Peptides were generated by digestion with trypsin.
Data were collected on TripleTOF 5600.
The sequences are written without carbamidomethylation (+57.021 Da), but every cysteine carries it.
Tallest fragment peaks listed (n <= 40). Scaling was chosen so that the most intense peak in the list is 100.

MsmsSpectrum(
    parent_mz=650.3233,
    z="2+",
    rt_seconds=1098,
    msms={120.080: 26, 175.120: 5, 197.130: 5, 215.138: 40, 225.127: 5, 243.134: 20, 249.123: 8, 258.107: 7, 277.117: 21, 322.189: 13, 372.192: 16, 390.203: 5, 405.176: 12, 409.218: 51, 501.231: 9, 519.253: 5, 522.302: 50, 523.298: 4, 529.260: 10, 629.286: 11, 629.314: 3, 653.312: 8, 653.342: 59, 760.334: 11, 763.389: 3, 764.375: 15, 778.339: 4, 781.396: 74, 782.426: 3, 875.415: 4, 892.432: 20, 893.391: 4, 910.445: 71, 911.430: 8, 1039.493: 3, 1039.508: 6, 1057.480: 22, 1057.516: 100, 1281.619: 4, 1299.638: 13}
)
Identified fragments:
175.120 y1 +R
322.189 y2 +F
409.218 y3 +S
522.302 y4 +L
653.342 y5 +M
781.396 y6 +Q
910.445 y7 +E
1057.516 y8 +F
529.260 y8(2+)
243.134 b2 +EL
390.203 b3 +F
519.253 b4 +E
778.339 b6 +QM
763.389 y6-18
764.375 y6-17
892.432 y7-18
1039.508 y8-18
225.127 b2-18
372.192 b3-18
501.231 b4-18
629.286 b5-18
760.334 b6-18
215.138 a2
1299.638 precursor
249.123 FE-28 internal
258.107 EQ internal
277.117 FE internal
405.176 FEQ internal
120.080 imm. F
Assignment: ELFEQMLSFR 99%
Calculated mass: 1298.6329 Da
Precursor mass error: -0.7 ppm
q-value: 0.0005
Observed mass: 1298.632 Da
Residues the ladder does not order: E1-L2